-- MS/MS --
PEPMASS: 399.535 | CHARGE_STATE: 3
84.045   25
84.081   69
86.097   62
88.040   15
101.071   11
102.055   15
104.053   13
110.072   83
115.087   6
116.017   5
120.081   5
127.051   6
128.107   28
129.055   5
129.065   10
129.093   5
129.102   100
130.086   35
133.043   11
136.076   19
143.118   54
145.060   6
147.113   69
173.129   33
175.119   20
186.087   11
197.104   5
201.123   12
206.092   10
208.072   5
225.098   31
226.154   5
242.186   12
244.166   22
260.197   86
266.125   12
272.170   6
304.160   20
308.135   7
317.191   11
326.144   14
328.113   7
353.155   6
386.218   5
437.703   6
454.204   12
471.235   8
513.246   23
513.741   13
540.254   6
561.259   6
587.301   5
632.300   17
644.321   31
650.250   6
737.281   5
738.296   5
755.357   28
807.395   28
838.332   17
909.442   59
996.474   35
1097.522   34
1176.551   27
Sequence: VTSHQGPDDLK (99%)
Modified residues: none; Elemental formula: C50H81N15O19; Bonds covered: 7 of 10; Precursor neutral mass: 1195.583 Da; Residues whose order the peaks leave open: H4-Q5, P7-D9
Peak identities: 129.102: y1-H2O; 260.197: y2; 110.072: immonium H; 84.081: immonium K-NH3; 147.113: y1; 86.097: immonium L/I; 909.442: y8; 130.086: y1-NH3; 996.474: y9; 1097.522: y10; 173.129: a2; 644.321: y6; 225.098: internal SH; 755.357: y7-NH3; 84.045: immonium Q-NH3; 88.040: immonium D; 326.144: internal TSH; 266.125: internal HQ; 242.186: y2-H2O; 201.123: b2; 454.204: internal TSHQ; 101.071: immonium Q; 186.087: internal QG; 328.113: internal PDD; 308.135: internal TSH-H2O; 353.155: internal SHQ; 540.254: y10-H2O++; 197.104: internal SH-CO; 587.301: y5

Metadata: Sample organism: Nematostella vectensis. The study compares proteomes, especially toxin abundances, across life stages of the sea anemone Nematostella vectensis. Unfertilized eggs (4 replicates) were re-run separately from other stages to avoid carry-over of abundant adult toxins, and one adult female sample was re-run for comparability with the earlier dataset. Eggs dejellied with cysteine; lysis in 8 M urea/ammonium bicarbonate, DTT/iodoacetamide, trypsin digestion, C18 StageTip desalting; nanoUHPLC 180-min gradient on 50 cm PepMap C18, Q Exactive Plus, data-dependent top-15 HCD. Peptides were produced with trypsin as the protease. Fragments with a clear isotope pattern were recalculated as singly charged ions.